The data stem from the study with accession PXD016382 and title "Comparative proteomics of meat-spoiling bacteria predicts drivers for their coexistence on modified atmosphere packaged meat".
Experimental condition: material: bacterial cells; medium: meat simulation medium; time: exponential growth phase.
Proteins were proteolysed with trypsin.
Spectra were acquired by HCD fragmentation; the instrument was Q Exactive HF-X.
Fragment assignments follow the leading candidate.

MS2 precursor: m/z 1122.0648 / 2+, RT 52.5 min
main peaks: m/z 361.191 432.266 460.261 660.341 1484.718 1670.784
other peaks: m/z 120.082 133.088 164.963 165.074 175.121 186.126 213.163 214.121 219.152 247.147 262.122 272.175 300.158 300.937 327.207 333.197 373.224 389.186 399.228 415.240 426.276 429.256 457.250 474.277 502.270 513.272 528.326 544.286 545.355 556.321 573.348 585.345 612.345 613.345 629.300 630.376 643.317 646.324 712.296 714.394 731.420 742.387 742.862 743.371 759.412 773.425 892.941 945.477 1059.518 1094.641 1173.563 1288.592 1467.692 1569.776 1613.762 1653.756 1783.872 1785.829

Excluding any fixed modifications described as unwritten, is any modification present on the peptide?
Modifications to report: none.

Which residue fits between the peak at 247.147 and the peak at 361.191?
That is a gap of 114.044, so it matches asparagine (N) (residue mass 114.043).

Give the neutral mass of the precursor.
Applying (m/z − 1.00728) × 2 yields 2242.115 Da.

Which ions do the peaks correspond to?
175.12 (y1 +R) | 272.18 (y2 +P) | 373.22 (y3 +T) | 502.27 (y4 +E) | 660.34 (y6 +SA) | 773.43 (y7 +I) | 945.48 (y9 +GD) | 1059.52 (y10 +N) | 1173.56 (y11 +N) | 1288.59 (y12 +D) | 1484.72 (y14 +PV) | 742.86 (y14^2) | 1613.76 (y15 +E) | 1670.78 (y16 +G) | 1783.87 (y17 +L) | 247.15 (b2 +VF) | 361.19 (b3 +N) | 460.26 (b4 +V) | 573.35 (b5 +L) | 759.41 (b7 +GE) | 643.32 (y6-NH3) | 1467.69 (y14-NH3) | 1653.76 (y16-NH3) | 556.32 (b5-NH3) | 613.35 (b6-NH3) | 742.39 (b7-NH3) | 219.15 (a2) | 333.20 (a3) | 432.27 (a4) | 545.36 (a5) | 731.42 (a7) | 186.13 (internal-NV-CO) | 213.16 (internal-VL) | 214.12 (internal-NV) | 262.12 (internal-FN) | 300.16 (internal-LGE) | 327.21 (internal-NVL) | 399.23 (internal-VLGE) | 474.28 (internal-FNVL) | 120.08 (F immonium) | 743.37 (y14^2 iso1)

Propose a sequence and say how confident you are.
VFNVLGEPVDNNGDISAETPR (very strong, 99%)

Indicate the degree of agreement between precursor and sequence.
Theoretical m/z = 1122.0506, thus error = +12.7 ppm.